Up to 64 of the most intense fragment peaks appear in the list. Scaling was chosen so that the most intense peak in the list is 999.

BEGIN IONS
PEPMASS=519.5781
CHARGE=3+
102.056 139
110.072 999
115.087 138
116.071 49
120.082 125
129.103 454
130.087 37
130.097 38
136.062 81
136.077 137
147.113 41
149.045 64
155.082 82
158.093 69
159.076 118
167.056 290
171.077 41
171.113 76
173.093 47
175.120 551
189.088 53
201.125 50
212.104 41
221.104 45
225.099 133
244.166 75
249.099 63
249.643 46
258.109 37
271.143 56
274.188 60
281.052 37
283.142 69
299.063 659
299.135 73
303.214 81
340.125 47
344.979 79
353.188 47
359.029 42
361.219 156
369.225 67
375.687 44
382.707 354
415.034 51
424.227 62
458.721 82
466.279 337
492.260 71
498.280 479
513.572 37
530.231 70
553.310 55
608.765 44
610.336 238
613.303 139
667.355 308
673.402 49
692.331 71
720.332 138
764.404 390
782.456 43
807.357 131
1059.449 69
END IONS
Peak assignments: 102.056 imm. E, 110.072 imm. H, 120.082 imm. F, 158.093 y1-17, 159.076 b2, 175.120 y1, 249.643 y4^2+, 274.188 y2, 340.125 int. SHD, 361.219 y3, 375.687 y6^2+, 498.280 y4, 513.572 precursor-18^3+, 530.231 b9^2+, 613.303 y5, 720.332 b6, 807.357 b7, 1059.449 b9
Possible identities:
* ASFREESHDHSVR, probability 99%
Modified residues: none; Precursor mass error: -0.2 ppm; Explained intensity: 39%; Bond coverage: 8 of 12; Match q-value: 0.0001; Protein: AP-1 complex subunit gamma (NCU04121, Q1K7M9); Precursor neutral mass: 1555.712 Da

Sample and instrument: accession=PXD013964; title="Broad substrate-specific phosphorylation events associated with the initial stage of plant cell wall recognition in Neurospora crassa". The analysed material came from Neurospora crassa. Conditions of this sample: strain: FGSC 2489; genotype: wild type; medium: Vogel's salts, pre-grown on 2% sucrose; treatment: D-xylose; dose: 2 mM; time: 2 minute. Proteins were digested with trypsin. Acquisition was done on Q Exactive.